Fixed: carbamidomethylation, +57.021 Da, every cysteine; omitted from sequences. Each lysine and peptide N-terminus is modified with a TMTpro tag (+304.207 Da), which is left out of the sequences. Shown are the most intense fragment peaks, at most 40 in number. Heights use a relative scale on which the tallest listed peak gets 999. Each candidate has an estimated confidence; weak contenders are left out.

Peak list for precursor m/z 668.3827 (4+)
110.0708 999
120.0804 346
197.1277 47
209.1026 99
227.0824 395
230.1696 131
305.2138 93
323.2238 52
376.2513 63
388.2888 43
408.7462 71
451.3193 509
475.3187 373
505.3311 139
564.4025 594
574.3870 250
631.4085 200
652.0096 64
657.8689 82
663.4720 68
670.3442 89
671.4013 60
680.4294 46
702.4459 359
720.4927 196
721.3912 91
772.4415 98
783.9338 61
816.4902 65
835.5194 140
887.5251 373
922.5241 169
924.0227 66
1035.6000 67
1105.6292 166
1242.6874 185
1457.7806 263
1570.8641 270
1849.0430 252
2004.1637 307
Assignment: AVVGANAFAHASGIHQDGVLK, probability 99%
Modified residues: only the fixed ones | Elemental formula: C107[13C]14H194N30[15N]4O33 | Calculated monoisotopic mass: 2669.4899 Da
Explained peaks:
110.0708 999 imm H
120.0804 346 imm F
197.1277 47 ?
209.1026 99 internal-AH
227.0824 395 ?
230.1696 131 ?
305.2138 93 whole tag
323.2238 52 ?
376.2513 63 b1
388.2888 43 ?
408.7462 71 ?
451.3193 509 y1
475.3187 373 b2
505.3311 139 ?
564.4025 594 y2
574.3870 250 b3
631.4085 200 b4
652.0096 64 ?
657.8689 82 ?
663.4720 68 y3
670.3442 89 ?
671.4013 60 ?
680.4294 46 ?
702.4459 359 b5
720.4927 196 y4
721.3912 91 ?
772.4415 98 ?
783.9338 61 ?
816.4902 65 b6
835.5194 140 y5
887.5251 373 b7
922.5241 169 ?
924.0227 66 ?
1035.6000 67 ?
1105.6292 166 b9
1242.6874 185 b10
1457.7806 263 b13
1570.8641 270 b14
1849.0430 252 ?
2004.1637 307 ?

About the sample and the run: Proteolysis: trypsin. The data come from Orbitrap Exploris 480. Fragment m/z values are singly charged equivalents where a charge could be assigned, and as recorded otherwise.